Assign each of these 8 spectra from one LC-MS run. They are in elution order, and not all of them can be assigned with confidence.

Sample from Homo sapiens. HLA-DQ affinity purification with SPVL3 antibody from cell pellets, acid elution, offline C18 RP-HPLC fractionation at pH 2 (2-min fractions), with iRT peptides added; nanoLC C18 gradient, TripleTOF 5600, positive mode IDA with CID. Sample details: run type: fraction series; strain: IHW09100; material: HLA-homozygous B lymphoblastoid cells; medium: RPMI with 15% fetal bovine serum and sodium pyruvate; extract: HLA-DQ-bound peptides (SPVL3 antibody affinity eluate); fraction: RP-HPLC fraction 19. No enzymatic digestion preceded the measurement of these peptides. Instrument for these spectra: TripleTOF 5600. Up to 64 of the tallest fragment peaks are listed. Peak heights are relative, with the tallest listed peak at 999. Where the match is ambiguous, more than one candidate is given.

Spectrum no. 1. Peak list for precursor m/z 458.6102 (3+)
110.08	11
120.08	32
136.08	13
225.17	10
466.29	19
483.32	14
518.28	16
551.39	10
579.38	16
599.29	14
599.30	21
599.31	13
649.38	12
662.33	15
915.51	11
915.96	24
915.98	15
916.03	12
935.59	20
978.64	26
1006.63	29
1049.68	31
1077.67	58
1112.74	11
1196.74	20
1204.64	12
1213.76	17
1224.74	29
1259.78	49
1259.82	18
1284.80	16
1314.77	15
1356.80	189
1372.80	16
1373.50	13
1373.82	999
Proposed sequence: RIGRLVTRAAFN
Probability: 60%
Neutral mass: 1372.809 Da
Annotated peaks:
110.08	11	?
120.08	32	imm(F)
136.08	13	?
225.17	10	?
466.29	19	b4-NH3
483.32	14	b4
518.28	16	?
551.39	10	?
579.38	16	b5-NH3
599.29	14	?
599.30	21	?
599.31	13	?
649.38	12	?
662.33	15	y6-NH3
915.51	11	?
915.96	24	?
915.98	15	?
916.03	12	?
935.59	20	b8-NH3
978.64	26	?
1006.63	29	b9-NH3
1049.68	31	?
1077.67	58	b10-NH3
1112.74	11	?
1196.74	20	?
1204.64	12	?
1213.76	17	?
1224.74	29	b11-NH3
1259.78	49	?
1259.82	18	?
1284.80	16	?
1314.77	15	?
1356.80	189	?
1372.80	16	?
1373.50	13	?
1373.82	999	parent

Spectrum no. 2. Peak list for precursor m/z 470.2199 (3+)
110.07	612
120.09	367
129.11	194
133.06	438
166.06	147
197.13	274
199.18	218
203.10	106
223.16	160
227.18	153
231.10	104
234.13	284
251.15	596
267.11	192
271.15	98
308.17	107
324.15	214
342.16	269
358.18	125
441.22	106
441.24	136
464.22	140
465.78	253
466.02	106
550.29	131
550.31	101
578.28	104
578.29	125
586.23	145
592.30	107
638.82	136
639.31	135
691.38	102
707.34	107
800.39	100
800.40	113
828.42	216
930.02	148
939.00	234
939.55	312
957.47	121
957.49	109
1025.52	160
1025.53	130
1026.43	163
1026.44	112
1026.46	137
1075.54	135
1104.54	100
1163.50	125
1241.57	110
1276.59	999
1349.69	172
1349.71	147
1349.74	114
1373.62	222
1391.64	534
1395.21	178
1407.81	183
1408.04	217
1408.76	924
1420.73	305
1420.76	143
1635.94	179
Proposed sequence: LHGFHVHEFGDN
Probability: 99%
Calculated monoisotopic mass: 1407.6320 Da
Share of listed intensity explained: 28%
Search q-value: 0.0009
From protein: Superoxide dismutase [Cu-Zn] (SOD1, P00441)
Neutral mass: 1407.638 Da
Residues the ladder does not order: L1-H2, F4-H5, G10-D11
Annotated peaks:
110.07	612	?
120.09	367	?
129.11	194	?
133.06	438	y1
166.06	147	?
197.13	274	?
199.18	218	?
203.10	106	?
223.16	160	a2
227.18	153	?
231.10	104	?
234.13	284	?
251.15	596	b2
267.11	192	?
271.15	98	?
308.17	107	b3
324.15	214	?
342.16	269	internal-HGF
358.18	125	?
441.22	106	internal-GFHV
441.24	136	?
464.22	140	parent-H2O³⁺
465.78	253	?
466.02	106	?
550.29	131	?
550.31	101	?
578.28	104	?
578.29	125	?
586.23	145	?
592.30	107	b5
638.82	136	b11²⁺
639.31	135	b11²⁺ isotope
691.38	102	b6
707.34	107	?
800.39	100	?
800.40	113	?
828.42	216	b7
930.02	148	?
939.00	234	?
939.55	312	?
957.47	121	b8
957.49	109	?
1025.52	160	?
1025.53	130	?
1026.43	163	?
1026.44	112	?
1026.46	137	?
1075.54	135	?
1104.54	100	b9
1163.50	125	?
1241.57	110	?
1276.59	999	b11
1349.69	172	?
1349.71	147	?
1349.74	114	?
1373.62	222	?
1391.64	534	?
1395.21	178	?
1407.81	183	?
1408.04	217	?
1408.76	924	?
1420.73	305	?
1420.76	143	?
1635.94	179	?

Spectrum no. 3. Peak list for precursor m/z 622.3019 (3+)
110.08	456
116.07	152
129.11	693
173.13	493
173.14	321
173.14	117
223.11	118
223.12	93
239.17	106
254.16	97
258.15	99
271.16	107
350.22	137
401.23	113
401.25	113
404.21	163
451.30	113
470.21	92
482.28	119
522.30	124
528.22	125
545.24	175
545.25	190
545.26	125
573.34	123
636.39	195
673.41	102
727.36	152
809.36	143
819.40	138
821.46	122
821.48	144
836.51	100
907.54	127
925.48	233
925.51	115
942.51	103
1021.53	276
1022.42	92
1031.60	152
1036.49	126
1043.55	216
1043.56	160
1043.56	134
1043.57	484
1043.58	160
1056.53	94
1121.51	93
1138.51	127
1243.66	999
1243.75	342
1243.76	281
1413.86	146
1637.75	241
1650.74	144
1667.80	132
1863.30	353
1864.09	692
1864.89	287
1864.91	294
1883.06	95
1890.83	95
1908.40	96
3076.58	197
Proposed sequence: LNDSHNQMVVHWAGEK
Probability: 90%
Calculated monoisotopic mass: 1863.8686 Da
Share of listed intensity explained: 15%
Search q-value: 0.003
From protein: Sortilin-related receptor (SORL1, Q92673)
Neutral mass: 1863.884 Da
Residues the ladder does not order: L1-N2, D3-Q7, H11-W12, A13-K16
Annotated peaks:
110.08	456	?
116.07	152	?
129.11	693	?
173.13	493	?
173.14	321	?
173.14	117	?
223.11	118	?
223.12	93	?
239.17	106	?
254.16	97	?
258.15	99	y2-H2O
271.16	107	?
350.22	137	?
401.23	113	?
401.25	113	?
404.21	163	y4
451.30	113	?
470.21	92	?
482.28	119	?
522.30	124	?
528.22	125	?
545.24	175	?
545.25	190	?
545.26	125	?
573.34	123	?
636.39	195	?
673.41	102	?
727.36	152	y6
809.36	143	b7
819.40	138	y14²⁺
821.46	122	?
821.48	144	?
836.51	100	?
907.54	127	?
925.48	233	y8
925.51	115	?
942.51	103	?
1021.53	276	?
1022.42	92	b9-NH3
1031.60	152	?
1036.49	126	?
1043.55	216	?
1043.56	160	?
1043.56	134	?
1043.57	484	?
1043.58	160	?
1056.53	94	y9
1121.51	93	b10-NH3
1138.51	127	b10
1243.66	999	?
1243.75	342	?
1243.76	281	?
1413.86	146	?
1637.75	241	y14
1650.74	144	?
1667.80	132	?
1863.30	353	?
1864.09	692	?
1864.89	287	parent
1864.91	294	?
1883.06	95	?
1890.83	95	?
1908.40	96	?
3076.58	197	?
Likely also present: TVTGKLVHANFG/2 at m/z 622.35, with y2 223.11, y5 545.25, b8 836.51, b9 907.54, y9 942.51, y10 1043.56

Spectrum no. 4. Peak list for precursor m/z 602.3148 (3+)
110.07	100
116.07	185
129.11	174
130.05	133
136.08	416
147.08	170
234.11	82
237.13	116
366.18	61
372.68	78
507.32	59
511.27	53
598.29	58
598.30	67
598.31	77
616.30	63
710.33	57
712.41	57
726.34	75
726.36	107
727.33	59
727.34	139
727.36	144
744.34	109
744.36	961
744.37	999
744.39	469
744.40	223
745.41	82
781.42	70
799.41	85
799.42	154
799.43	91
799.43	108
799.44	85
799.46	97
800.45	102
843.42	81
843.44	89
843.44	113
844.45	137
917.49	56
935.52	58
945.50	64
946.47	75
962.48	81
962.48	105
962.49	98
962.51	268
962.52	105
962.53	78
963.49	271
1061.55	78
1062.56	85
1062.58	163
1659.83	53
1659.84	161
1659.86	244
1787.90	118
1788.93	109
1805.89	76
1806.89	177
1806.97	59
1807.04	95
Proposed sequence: KLLNENSYVPREAGSQ
Probability: 90%
Calculated monoisotopic mass: 1803.9115 Da
Share of listed intensity explained: 31%
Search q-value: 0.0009
From protein: Transferrin receptor protein 1 (TFRC, P02786)
Neutral mass: 1803.923 Da
Residues the ladder does not order: K1-N6, P10-G14
Annotated peaks:
110.07	100	?
116.07	185	?
129.11	174	?
130.05	133	y1-NH3
136.08	416	imm(Y)
147.08	170	y1
234.11	82	y2
237.13	116	?
366.18	61	?
372.68	78	y7²⁺
507.32	59	?
511.27	53	internal-PREAG
598.29	58	?
598.30	67	internal-PREAGS
598.31	77	?
616.30	63	?
710.33	57	?
712.41	57	b6
726.34	75	?
726.36	107	y7-H2O
727.33	59	y7-NH3
727.34	139	?
727.36	144	?
744.34	109	?
744.36	961	?
744.37	999	y7
744.39	469	?
744.40	223	?
745.41	82	?
781.42	70	b7-H2O
799.41	85	?
799.42	154	?
799.43	91	b7
799.43	108	?
799.44	85	?
799.46	97	?
800.45	102	?
843.42	81	?
843.44	89	y8
843.44	113	?
844.45	137	?
917.49	56	?
935.52	58	?
945.50	64	b8-NH3
946.47	75	?
962.48	81	?
962.48	105	?
962.49	98	b8
962.51	268	?
962.52	105	?
962.53	78	?
963.49	271	?
1061.55	78	b9
1062.56	85	b9 isotope
1062.58	163	?
1659.83	53	y15-NH3
1659.84	161	?
1659.86	244	?
1787.90	118	?
1788.93	109	?
1805.89	76	?
1806.89	177	?
1806.97	59	?
1807.04	95	?

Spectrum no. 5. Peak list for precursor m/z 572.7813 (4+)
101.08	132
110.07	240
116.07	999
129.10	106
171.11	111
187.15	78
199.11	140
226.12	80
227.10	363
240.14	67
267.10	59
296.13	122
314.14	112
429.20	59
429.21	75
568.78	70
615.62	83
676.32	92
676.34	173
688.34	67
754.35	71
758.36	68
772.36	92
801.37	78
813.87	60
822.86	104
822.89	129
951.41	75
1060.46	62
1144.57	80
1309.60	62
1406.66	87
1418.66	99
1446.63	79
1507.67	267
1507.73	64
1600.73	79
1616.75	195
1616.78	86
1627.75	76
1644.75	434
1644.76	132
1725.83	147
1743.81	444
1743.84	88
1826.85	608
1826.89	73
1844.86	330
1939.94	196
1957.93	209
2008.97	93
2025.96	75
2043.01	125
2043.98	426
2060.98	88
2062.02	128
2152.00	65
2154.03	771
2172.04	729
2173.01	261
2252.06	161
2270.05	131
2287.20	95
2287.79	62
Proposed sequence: TPTEKDEYACRVNHVTLSQP
Probability: 99%
Calculated monoisotopic mass: 2287.0903 Da
Share of listed intensity explained: 51%
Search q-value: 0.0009
From protein: Beta-2-microglobulin (B2M, P61769)
Neutral mass: 2287.096 Da
Residues the ladder does not order: T1-P2, T3-E4, K5-D6, Y8-N13, S18-Q19
Annotated peaks:
101.08	132	?
110.07	240	?
116.07	999	y1
129.10	106	?
171.11	111	a2
187.15	78	?
199.11	140	b2
226.12	80	y2-H2O
227.10	363	y2-NH3
240.14	67	?
267.10	59	?
296.13	122	?
314.14	112	y3-NH3
429.20	59	b4
429.21	75	?
568.78	70	?
615.62	83	b16³⁺
676.32	92	?
676.34	173	?
688.34	67	b12-H2O²⁺
754.35	71	b13²⁺
758.36	68	?
772.36	92	?
801.37	78	b7
813.87	60	b14-H2O²⁺
822.86	104	b14²⁺
822.89	129	?
951.41	75	?
1060.46	62	?
1144.57	80	?
1309.60	62	?
1406.66	87	?
1418.66	99	?
1446.63	79	?
1507.67	267	b13
1507.73	64	?
1600.73	79	?
1616.75	195	a14
1616.78	86	y14
1627.75	76	b14-NH3
1644.75	434	b14
1644.76	132	?
1725.83	147	b15-H2O
1743.81	444	b15
1743.84	88	?
1826.85	608	b16-H2O
1826.89	73	?
1844.86	330	b16
1939.94	196	b17-H2O
1957.93	209	b17
2008.97	93	?
2025.96	75	?
2043.01	125	?
2043.98	426	?
2060.98	88	?
2062.02	128	?
2152.00	65	?
2154.03	771	?
2172.04	729	?
2173.01	261	b19
2252.06	161	?
2270.05	131	?
2287.20	95	?
2287.79	62	?

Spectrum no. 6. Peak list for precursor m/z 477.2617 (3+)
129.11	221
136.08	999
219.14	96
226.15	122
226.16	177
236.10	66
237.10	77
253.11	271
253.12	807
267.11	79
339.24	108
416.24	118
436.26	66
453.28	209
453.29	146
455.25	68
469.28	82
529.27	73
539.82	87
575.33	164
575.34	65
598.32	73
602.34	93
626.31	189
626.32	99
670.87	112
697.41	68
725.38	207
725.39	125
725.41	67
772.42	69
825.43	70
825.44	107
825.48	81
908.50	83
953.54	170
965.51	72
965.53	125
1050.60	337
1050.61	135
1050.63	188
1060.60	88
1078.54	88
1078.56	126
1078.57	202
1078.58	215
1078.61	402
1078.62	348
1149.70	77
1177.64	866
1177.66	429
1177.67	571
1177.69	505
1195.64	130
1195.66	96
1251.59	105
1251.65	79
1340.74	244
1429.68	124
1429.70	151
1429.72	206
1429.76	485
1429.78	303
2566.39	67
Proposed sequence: PKLNPKDDGIVYA
Probability: 98%
Calculated monoisotopic mass: 1428.7613 Da
Share of listed intensity explained: 35%
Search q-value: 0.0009
From protein: Paired immunoglobulin-like type 2 receptor alpha (PILRA, Q9UKJ1)
Neutral mass: 1428.763 Da
Residues the ladder does not order: P1-K2, P5-D8
Annotated peaks:
129.11	221	?
136.08	999	imm(Y)
219.14	96	?
226.15	122	b2
226.16	177	?
236.10	66	?
237.10	77	?
253.11	271	?
253.12	807	y2
267.11	79	?
339.24	108	b3
416.24	118	?
436.26	66	b4-NH3
453.28	209	?
453.29	146	b4
455.25	68	?
469.28	82	?
529.27	73	?
539.82	87	b10²⁺
575.33	164	?
575.34	65	?
598.32	73	?
602.34	93	?
626.31	189	?
626.32	99	internal-PKDDGI
670.87	112	b12²⁺
697.41	68	?
725.38	207	?
725.39	125	?
725.41	67	?
772.42	69	?
825.43	70	?
825.44	107	?
825.48	81	?
908.50	83	b8
953.54	170	?
965.51	72	b9
965.53	125	?
1050.60	337	a10
1050.61	135	?
1050.63	188	?
1060.60	88	b10-H2O
1078.54	88	?
1078.56	126	?
1078.57	202	?
1078.58	215	b10
1078.61	402	?
1078.62	348	?
1149.70	77	?
1177.64	866	?
1177.66	429	b11
1177.67	571	?
1177.69	505	?
1195.64	130	?
1195.66	96	?
1251.59	105	?
1251.65	79	?
1340.74	244	b12
1429.68	124	?
1429.70	151	?
1429.72	206	?
1429.76	485	?
1429.78	303	parent
2566.39	67	?

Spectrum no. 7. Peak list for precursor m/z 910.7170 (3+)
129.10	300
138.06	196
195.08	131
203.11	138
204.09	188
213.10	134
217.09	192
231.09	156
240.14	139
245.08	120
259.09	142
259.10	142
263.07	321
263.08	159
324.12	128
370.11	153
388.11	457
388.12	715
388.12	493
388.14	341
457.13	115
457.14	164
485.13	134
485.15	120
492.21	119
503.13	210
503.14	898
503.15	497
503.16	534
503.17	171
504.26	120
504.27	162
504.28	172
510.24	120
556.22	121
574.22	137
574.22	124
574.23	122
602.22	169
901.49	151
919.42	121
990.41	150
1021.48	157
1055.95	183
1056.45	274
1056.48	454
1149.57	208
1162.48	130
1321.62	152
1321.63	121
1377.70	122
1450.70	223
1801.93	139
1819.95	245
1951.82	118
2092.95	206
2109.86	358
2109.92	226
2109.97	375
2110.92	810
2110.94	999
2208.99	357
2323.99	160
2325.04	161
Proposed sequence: EEM[Oxidation]DVGTDEEEETAKESTAEKDEL
Probability: 90%
Calculated monoisotopic mass: 2729.1233 Da
Share of listed intensity explained: 34%
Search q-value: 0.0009
From protein: Endoplasmin (HSP90B1, P14625)
Neutral mass: 2729.129 Da
Residues the ladder does not order: D4-V5, G6-D8, T13-A14, E16-E20, K21-L24
Annotated peaks:
129.10	300	?
138.06	196	?
195.08	131	?
203.11	138	?
204.09	188	?
213.10	134	?
217.09	192	?
231.09	156	a2
240.14	139	?
245.08	120	?
259.09	142	b2
259.10	142	?
263.07	321	?
263.08	159	?
324.12	128	?
370.11	153	?
388.11	457	?
388.12	715	b3-H2O
388.12	493	?
388.14	341	internal-EEE
457.13	115	?
457.14	164	?
485.13	134	?
485.15	120	?
492.21	119	?
503.13	210	?
503.14	898	b4-H2O
503.15	497	?
503.16	534	?
503.17	171	internal-DEEE
504.26	120	?
504.27	162	y4
504.28	172	?
510.24	120	?
556.22	121	?
574.22	137	?
574.22	124	?
574.23	122	?
602.22	169	b5-H2O
901.49	151	?
919.42	121	y16²⁺
990.41	150	?
1021.48	157	y9
1055.95	183	y19²⁺
1056.45	274	y19²⁺ isotope
1056.48	454	?
1149.57	208	y10
1162.48	130	?
1321.62	152	?
1321.63	121	y12
1377.70	122	?
1450.70	223	y13
1801.93	139	?
1819.95	245	?
1951.82	118	?
2092.95	206	y19-H2O
2109.86	358	?
2109.92	226	?
2109.97	375	?
2110.92	810	y19
2110.94	999	?
2208.99	357	?
2323.99	160	?
2325.04	161	y21

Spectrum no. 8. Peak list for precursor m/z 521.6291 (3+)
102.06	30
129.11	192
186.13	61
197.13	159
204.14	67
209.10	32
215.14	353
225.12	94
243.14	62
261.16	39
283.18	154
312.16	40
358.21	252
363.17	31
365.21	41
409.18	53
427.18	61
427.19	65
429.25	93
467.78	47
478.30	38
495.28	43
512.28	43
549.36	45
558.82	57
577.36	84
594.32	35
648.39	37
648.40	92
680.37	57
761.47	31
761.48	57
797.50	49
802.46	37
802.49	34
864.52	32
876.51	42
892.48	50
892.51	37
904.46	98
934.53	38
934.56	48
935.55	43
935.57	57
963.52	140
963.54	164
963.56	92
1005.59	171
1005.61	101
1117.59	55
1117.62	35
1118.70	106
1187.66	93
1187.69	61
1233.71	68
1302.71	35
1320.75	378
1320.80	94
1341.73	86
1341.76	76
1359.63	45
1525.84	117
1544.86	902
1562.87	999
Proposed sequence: ELSDIAHRIVAPGKG
Probability: 99%
Calculated monoisotopic mass: 1561.8576 Da
Share of listed intensity explained: 55%
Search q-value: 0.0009
From protein: Fructose-bisphosphate aldolase A (ALDOA, P04075)
Neutral mass: 1561.865 Da
Residues the ladder does not order: E1-L2, R8-V10, K14-G15
Annotated peaks:
102.06	30	?
129.11	192	?
186.13	61	y2-H2O
197.13	159	?
204.14	67	y2
209.10	32	?
215.14	353	a2
225.12	94	b2-H2O
243.14	62	b2
261.16	39	y3
283.18	154	internal-PGK
312.16	40	b3-H2O
358.21	252	y4
363.17	31	?
365.21	41	internal-AHR
409.18	53	?
427.18	61	b4-H2O
427.19	65	?
429.25	93	y5
467.78	47	y9²⁺
478.30	38	internal-IAHR
495.28	43	?
512.28	43	?
549.36	45	?
558.82	57	b10-H2O²⁺
577.36	84	?
594.32	35	b11-H2O²⁺
648.39	37	?
648.40	92	?
680.37	57	b13²⁺
761.47	31	?
761.48	57	?
797.50	49	y8
802.46	37	?
802.49	34	?
864.52	32	?
876.51	42	?
892.48	50	?
892.51	37	?
904.46	98	b8-H2O
934.53	38	?
934.56	48	y9
935.55	43	y9 isotope
935.57	57	?
963.52	140	?
963.54	164	?
963.56	92	?
1005.59	171	y10
1005.61	101	?
1117.59	55	b10-NH3
1117.62	35	?
1118.70	106	y11
1187.66	93	b11-H2O
1187.69	61	?
1233.71	68	y12
1302.71	35	b12
1320.75	378	y13
1320.80	94	?
1341.73	86	b13-H2O
1341.76	76	?
1359.63	45	?
1525.84	117	?
1544.86	902	?
1562.87	999	parent